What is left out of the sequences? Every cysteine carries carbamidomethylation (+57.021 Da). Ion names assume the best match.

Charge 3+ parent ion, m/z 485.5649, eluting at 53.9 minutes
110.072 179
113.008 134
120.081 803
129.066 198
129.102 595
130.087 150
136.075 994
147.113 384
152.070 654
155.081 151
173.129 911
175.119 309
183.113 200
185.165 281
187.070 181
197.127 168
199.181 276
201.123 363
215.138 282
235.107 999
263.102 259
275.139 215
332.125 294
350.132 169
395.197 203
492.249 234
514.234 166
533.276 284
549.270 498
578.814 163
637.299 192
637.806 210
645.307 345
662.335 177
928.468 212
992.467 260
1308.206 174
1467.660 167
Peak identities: y1+ +K 147.113; y3+ +TM[Oxidation] 395.197; y4+ +P 492.249; y5+ +G 549.270; y5++ 275.139; y10+ 992.467; b2+ +DF 263.102; b3+ +S 350.132; y1-H2O+ 129.102; y1-NH3+ 130.087; y10-CH4SO+ 928.468; b3-H2O+ 332.125; a2+ 235.107; imm(F) 120.081
Assignment: DFSISGGELGPTM[Oxidation]K (confidence 99%)
Molecular formula: C62H99N15O23S
Mass error: -2.1 ppm
Matched intensity: 42%
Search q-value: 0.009
Measured neutral mass: 1453.673 Da
Stretches of unproven order: D1-F2, S5-L9, T12-M13

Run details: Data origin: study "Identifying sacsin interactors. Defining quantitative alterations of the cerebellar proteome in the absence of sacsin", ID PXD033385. The study's record names Homo sapiens and Mus musculus. Recorded for this sample: strain: C57BL/6; material: cerebellum; genotype: wild type; extract: whole tissue lysate (8 M urea); method: Orbitrap Exploris 480. Digestion of the proteins employed trypsin. Precursors were fragmented using HCD.